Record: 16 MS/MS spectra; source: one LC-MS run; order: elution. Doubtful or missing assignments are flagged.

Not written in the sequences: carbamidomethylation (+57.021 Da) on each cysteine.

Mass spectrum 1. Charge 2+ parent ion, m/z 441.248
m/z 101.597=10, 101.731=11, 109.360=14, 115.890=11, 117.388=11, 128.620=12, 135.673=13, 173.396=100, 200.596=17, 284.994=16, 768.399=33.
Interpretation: IADIFFR
Est. probability: 0.50
Peak assignments: y6 at 768.399

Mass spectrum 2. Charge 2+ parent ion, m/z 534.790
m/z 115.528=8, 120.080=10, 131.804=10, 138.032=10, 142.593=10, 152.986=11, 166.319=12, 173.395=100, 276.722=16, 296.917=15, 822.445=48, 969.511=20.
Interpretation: VFASQEIFK
Est. probability: 0.80
Peak assignments: imm. F at 120.080 | y7 at 822.445 | y8 at 969.511

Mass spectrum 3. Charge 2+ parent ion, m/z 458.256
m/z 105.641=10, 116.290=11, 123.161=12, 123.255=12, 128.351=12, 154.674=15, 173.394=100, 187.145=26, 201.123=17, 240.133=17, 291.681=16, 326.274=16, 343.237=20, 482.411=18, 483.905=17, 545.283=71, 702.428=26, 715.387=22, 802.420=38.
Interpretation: ISGIPWSR
Est. probability: 0.90
Explained intensity: 35%
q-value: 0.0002
Peak assignments: b2 at 201.123 | b3-H2O at 240.133 | y4 at 545.283 | y6 at 715.387 | y7 at 802.420

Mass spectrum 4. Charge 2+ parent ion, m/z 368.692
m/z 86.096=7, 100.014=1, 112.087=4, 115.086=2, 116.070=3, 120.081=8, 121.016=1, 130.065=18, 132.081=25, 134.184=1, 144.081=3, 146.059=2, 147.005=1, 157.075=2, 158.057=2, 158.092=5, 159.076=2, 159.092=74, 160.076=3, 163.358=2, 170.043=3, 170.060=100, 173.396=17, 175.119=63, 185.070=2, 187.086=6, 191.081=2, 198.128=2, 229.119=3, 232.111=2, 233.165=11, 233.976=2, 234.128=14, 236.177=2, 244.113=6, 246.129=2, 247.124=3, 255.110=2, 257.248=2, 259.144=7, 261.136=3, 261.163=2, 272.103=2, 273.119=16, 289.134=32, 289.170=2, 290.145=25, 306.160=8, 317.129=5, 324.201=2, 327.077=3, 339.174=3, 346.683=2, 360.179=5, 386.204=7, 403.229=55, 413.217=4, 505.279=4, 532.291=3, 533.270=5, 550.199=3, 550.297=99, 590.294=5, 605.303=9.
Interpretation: unknown

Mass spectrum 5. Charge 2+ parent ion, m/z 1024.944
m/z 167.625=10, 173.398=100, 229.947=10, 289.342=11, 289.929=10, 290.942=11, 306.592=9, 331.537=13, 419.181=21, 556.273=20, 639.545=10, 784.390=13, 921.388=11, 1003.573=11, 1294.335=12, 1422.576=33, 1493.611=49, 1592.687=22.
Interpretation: unidentified

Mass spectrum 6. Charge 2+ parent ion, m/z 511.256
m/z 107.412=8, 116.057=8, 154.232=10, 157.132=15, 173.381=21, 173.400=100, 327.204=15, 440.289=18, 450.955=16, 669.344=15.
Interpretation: IAAAIMDVM(+15.99)A
Est. probability: 0.30
Not ruled out: IAAAIM(+15.99)DVMA (confidence 0.25)
Peak assignments for the first candidate: a2 at 157.132 | b4 at 327.204 | b5 at 440.289

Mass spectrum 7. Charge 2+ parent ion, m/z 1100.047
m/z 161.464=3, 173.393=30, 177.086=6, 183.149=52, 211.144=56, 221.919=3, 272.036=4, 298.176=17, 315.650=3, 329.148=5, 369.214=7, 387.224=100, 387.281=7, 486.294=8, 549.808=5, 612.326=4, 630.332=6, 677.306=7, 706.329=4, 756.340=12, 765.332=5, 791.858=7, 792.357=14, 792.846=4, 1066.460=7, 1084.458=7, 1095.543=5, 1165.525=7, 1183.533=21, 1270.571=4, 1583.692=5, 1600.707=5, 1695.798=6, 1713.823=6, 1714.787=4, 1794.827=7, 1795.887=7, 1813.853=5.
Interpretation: unassigned

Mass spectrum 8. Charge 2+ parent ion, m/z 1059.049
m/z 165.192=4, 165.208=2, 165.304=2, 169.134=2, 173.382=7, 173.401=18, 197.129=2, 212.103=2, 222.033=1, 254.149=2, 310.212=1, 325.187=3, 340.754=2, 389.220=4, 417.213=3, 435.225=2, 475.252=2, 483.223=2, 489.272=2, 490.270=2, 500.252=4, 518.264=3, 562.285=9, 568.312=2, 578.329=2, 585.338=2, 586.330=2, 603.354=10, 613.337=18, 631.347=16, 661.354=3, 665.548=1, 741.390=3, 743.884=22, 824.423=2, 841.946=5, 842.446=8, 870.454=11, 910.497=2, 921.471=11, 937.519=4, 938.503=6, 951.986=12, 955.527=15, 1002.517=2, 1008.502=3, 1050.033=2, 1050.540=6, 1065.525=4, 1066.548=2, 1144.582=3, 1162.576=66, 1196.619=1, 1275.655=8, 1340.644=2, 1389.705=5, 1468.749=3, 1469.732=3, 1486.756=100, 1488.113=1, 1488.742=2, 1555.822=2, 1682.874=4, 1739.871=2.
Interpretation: no confident match

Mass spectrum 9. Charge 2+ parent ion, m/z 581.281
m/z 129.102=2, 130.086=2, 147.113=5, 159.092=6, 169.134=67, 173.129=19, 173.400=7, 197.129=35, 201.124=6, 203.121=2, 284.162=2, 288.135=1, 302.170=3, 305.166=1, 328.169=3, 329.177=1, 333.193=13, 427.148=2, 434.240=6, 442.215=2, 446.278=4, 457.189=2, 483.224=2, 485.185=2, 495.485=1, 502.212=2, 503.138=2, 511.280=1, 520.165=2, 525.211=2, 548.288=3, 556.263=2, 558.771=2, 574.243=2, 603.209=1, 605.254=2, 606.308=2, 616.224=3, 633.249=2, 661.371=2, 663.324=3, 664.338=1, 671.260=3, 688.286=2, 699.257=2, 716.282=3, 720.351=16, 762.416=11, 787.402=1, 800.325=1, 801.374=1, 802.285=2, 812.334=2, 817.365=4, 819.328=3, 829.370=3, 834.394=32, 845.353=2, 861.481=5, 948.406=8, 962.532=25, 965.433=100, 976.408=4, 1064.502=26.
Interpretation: none found

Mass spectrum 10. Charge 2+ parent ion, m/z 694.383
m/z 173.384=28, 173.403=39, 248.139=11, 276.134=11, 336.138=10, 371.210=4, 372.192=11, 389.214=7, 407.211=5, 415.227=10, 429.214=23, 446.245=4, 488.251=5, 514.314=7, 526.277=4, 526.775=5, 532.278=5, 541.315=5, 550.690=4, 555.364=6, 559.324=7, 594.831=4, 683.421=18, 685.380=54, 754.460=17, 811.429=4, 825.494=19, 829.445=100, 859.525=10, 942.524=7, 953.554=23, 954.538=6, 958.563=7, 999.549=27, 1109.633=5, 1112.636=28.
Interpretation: QFLGLPTVADAQK
Est. probability: 0.90
Explained intensity: 59%
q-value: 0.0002
Peak assignments: a2 at 248.139 | b2 at 276.134 | b3-H2O at 371.210 | b3-NH3 at 372.192 | b3 at 389.214 | y8 2+ at 415.227 | b4-NH3 at 429.214 | b4 at 446.245 | y5 at 532.278 | b5-H2O at 541.315 | b5 at 559.324 | prec-H2O 2+ at 685.380 | y8-H2O at 811.429 | y8 at 829.445 | y9 at 942.524 | y10 at 999.549 | y11 at 1112.636

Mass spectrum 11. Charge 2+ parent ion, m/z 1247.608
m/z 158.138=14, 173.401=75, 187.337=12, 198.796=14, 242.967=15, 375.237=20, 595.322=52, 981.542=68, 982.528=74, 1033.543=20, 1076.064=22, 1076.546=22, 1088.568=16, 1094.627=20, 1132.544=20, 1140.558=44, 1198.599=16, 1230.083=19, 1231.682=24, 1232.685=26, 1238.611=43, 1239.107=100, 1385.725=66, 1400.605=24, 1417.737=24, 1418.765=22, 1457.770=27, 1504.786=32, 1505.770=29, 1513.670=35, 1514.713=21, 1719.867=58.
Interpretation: no confident match

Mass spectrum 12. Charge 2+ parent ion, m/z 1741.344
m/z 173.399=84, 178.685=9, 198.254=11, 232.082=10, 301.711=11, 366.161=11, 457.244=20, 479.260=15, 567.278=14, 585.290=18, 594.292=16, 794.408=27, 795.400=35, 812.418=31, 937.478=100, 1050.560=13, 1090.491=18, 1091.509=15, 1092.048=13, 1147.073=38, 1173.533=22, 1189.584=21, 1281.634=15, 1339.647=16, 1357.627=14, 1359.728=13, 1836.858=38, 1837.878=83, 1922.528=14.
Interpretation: ENDLLNLYDVPPYVPNTQDSGSIPFVDFANK
Est. probability: 0.90
Explained intensity: 56%
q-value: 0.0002
Peak assignments: int. VPPY at 457.244 | y4 at 479.260 | b5-H2O at 567.278 | b5 at 585.290 | y5 at 594.292 | b7-H2O at 794.408 | b7-NH3 at 795.400 | b7 at 812.418 | y8 at 937.478 | y9 at 1050.560 | b9 at 1090.491 | y21 2+ at 1147.073 | b10 at 1189.584 | y12 at 1281.634 | y17 at 1836.858

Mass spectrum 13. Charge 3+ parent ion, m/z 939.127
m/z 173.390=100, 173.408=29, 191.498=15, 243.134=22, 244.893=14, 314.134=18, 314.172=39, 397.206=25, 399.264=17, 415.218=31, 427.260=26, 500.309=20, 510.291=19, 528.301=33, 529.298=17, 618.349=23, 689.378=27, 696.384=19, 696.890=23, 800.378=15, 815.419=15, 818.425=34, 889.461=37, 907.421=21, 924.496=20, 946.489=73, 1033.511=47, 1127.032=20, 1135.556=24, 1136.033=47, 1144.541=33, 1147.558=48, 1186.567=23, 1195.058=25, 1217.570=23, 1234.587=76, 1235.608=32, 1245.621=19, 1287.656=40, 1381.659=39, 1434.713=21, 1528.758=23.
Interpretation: LEAITPEGIDTFFFSNSGAEATEAAVK
Est. probability: 0.99
Explained intensity: 71%
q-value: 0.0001
Peak assignments: b2 at 243.134 | b3 at 314.172 | int. PEGI at 397.206 | int. EAIT at 415.218 | b4 at 427.260 | a5 at 500.309 | b5-H2O at 510.291 | b5 at 528.301 | y6 at 618.349 | y7 at 689.378 | y8 at 818.425 | y9 at 889.461 | b9 at 924.496 | y10 at 946.489 | y11 at 1033.511 | y22-H2O 2+ at 1135.556 | y22-NH3 2+ at 1136.033 | y22 2+ at 1144.541 | y12 at 1147.558 | y23-NH3 2+ at 1186.567 | y23 2+ at 1195.058 | y13-NH3 at 1217.570 | y13 at 1234.587 | b12 at 1287.656 | y14 at 1381.659 | b13 at 1434.713 | y15 at 1528.758

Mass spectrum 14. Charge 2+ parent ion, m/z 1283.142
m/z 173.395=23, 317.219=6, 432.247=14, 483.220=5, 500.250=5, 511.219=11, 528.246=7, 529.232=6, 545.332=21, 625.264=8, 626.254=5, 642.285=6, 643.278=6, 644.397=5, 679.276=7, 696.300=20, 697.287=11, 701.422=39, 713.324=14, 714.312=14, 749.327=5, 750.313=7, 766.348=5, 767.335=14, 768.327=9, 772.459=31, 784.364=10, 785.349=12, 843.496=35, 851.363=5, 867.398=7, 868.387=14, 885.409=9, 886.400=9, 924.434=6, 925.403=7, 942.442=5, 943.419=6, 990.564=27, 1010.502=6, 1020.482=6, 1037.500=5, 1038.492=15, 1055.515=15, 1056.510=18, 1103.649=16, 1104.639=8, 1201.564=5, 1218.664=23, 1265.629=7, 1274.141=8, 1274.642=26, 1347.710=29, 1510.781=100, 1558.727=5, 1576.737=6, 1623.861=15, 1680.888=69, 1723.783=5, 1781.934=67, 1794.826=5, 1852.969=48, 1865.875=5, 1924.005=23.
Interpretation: NGADGLNAATGIYEDLFAAGVIDAVK
Est. probability: 0.99
Explained intensity: 80%
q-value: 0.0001
Peak assignments: y3 at 317.219 | y4 at 432.247 | a6 at 500.250 | b6-NH3 at 511.219 | b6 at 528.246 | y5 at 545.332 | b7-NH3 at 625.264 | b7 at 642.285 | y6 at 644.397 | b8-NH3 at 696.300 | y7 at 701.422 | b8 at 713.324 | b9-H2O at 766.348 | b9-NH3 at 767.335 | y8 at 772.459 | b9 at 784.364 | y9 at 843.496 | b10-H2O at 867.398 | b10-NH3 at 868.387 | b10 at 885.409 | b11-NH3 at 925.403 | y10 at 990.564 | b12-H2O at 1037.500 | b12-NH3 at 1038.492 | b12 at 1055.515 | b12 isotope at 1056.510 | y11 at 1103.649 | b13-NH3 at 1201.564 | y12 at 1218.664 | prec-H2O 2+ at 1274.141 | prec-NH3 2+ at 1274.642 | y13 at 1347.710 | y14 at 1510.781 | y15 at 1623.861 | y16 at 1680.888 | y17 at 1781.934 | y18 at 1852.969 | y19 at 1924.005

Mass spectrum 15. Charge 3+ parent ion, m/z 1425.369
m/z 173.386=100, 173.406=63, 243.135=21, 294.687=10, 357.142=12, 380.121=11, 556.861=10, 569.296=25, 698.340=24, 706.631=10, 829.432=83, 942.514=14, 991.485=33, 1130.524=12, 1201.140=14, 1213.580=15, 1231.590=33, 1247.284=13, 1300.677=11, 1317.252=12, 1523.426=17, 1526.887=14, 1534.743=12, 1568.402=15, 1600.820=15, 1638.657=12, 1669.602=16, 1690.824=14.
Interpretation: no peptide assigned

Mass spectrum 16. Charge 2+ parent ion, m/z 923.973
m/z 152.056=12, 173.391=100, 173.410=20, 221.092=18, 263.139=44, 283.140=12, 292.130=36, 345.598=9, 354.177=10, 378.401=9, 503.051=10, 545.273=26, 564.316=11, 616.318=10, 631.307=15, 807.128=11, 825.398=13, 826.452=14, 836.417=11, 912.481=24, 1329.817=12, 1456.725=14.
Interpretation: unassigned

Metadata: The sample was sourced from Ferrimicrobium acidiphilum DSM 19497. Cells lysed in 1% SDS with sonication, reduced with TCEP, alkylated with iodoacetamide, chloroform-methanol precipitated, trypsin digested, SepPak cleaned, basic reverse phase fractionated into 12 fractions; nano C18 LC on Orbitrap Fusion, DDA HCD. Sample conditions: run type: fraction series; strain: DSM 19497; material: cells; fraction: basic reverse phase fraction 12. Cleavage enzyme: trypsin. The instrument was Orbitrap Fusion, and the fragmentation method was HCD.